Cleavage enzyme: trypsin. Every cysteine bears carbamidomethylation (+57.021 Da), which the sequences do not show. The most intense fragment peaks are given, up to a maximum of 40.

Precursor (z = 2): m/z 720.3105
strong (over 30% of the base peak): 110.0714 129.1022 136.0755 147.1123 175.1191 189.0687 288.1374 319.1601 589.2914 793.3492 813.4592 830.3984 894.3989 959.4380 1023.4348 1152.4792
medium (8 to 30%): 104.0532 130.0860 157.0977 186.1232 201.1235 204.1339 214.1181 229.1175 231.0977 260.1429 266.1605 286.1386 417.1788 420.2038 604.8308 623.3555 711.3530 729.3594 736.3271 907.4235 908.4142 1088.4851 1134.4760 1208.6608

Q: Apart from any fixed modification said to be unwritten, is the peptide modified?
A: Yes, it carries oxidation on M8.

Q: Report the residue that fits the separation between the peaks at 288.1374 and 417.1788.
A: The two peaks differ by 129.0414; this matches glutamate (E), residue mass 129.0426.

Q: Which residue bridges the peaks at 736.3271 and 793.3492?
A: The gap comes to 57.0221. The residue that fits is glycine (G), residue mass 57.0215.

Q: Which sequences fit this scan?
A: MGVEETGM[Oxidation]GNVGDK
Match confidence: 0.99
Next best: none

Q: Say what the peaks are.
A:
- 147.11: y1
- 319.16: y3
- 589.29: y6
- 736.33: y7
- 793.35: y8
- 894.40: y9
- 1023.43: y10
- 1152.48: y11
- 189.07: b2
- 288.14: b3
- 417.18: b4
- 129.10: y1-H2O
- 130.09: y1-NH3
- 830.40: y9-CH4SO
- 959.44: y10-CH4SO
- 1088.49: y11-CH4SO
- 1134.48: y11-H2O
- 260.14: a3
- 157.10: int(GV)
- 186.12: int(NV-CO)
- 201.12: int(VE-CO)
- 214.12: int(NV)
- 229.12: int(VE)
- 231.10: int(ET)
- 286.14: int(GVE)
- 104.05: immonium M

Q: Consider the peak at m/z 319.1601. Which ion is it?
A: mz=319.1601; ion=y3; description=the last 3 residues (GDK), charge 1+